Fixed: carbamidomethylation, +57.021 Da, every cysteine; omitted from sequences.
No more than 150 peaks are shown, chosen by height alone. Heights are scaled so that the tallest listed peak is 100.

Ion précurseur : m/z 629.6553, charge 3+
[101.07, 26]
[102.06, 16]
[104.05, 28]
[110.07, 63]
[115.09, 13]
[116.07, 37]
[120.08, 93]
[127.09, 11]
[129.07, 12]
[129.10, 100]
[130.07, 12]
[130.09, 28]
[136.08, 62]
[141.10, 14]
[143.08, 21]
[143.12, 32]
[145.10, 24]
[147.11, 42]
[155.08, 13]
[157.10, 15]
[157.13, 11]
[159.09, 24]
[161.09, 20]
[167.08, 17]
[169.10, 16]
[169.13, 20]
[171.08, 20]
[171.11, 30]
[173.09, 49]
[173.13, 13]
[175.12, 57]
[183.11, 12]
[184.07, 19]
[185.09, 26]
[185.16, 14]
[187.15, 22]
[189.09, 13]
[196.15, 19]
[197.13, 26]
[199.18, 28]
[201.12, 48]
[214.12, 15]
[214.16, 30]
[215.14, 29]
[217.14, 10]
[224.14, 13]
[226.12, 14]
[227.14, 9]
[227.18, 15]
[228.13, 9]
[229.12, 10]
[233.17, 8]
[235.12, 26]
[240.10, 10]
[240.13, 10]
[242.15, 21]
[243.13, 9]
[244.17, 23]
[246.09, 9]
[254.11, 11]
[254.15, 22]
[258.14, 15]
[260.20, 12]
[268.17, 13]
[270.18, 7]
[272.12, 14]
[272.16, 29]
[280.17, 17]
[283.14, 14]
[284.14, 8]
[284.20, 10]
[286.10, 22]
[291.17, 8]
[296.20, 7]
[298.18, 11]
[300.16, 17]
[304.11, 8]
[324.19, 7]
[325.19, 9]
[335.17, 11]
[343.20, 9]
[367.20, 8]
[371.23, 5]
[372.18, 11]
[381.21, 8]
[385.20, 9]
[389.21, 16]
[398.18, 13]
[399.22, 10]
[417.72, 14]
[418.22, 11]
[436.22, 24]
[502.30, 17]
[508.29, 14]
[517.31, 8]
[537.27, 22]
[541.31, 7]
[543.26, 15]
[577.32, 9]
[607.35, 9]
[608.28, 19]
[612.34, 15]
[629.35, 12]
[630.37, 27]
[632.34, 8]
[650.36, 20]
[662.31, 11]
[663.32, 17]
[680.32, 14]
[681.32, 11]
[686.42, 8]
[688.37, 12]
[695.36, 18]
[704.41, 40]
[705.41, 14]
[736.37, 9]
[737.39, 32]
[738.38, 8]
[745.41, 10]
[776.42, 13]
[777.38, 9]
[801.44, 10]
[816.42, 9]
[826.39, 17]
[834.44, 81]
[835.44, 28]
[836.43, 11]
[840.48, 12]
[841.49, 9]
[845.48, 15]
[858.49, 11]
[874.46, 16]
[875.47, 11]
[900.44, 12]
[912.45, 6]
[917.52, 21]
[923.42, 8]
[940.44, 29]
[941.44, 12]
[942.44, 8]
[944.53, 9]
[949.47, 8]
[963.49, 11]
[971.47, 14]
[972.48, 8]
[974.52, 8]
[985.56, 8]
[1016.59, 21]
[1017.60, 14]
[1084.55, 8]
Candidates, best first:
  YPHPSLMNIPSITTGMK | near certain
Formula: C84H135N21O24S2
Precursor error: +0.6 ppm
Explained intensity: 28%
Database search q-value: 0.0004
From protein: Transcription factor vib-1 (vib-1, Q9C2N1)
Neutral mass: 1885.944 Da
Order not shown by the fragments: Y1-H3, P4-L6, G15-M16
What each peak is: 104.05 (imm M), 110.07 (imm H), 129.10 (y1-H2O+), 130.09 (y1-NH3+), 136.08 (imm Y), 147.11 (y1+), 280.17 (internal PSL-H2O), 298.18 (internal PSL), 325.19 (internal NIP), 335.17 (y3+), 398.18 (b3+), 399.22 (internal PSIT), 417.72 (y8++), 418.22 (y8++ M+1), 436.22 (y4+), 537.27 (y5+), 543.26 (internal PSLMN), 632.34 (y6-H2O+), 650.36 (y6+), 695.36 (b6+), 737.39 (y7+), 816.42 (y8-H2O+), 826.39 (b7+), 834.44 (y8+), 835.44 (y8+ M+1), 912.45 (a8+), 923.42 (b8-NH3+), 940.44 (b8+), 941.44 (b8+ M+1), 942.44 (b8+ M+2)

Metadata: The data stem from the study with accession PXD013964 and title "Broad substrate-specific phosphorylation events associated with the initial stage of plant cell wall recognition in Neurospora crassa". The sample analysed here came from Neurospora crassa. Conditions of this sample: strain: FGSC 2489; genotype: wild type; medium: Vogel's salts, pre-grown on 2% sucrose; treatment: cellobiose; dose: 0.5%; time: 2 minute. Proteins were subjected to digestion with trypsin. The peptides were measured on Q Exactive.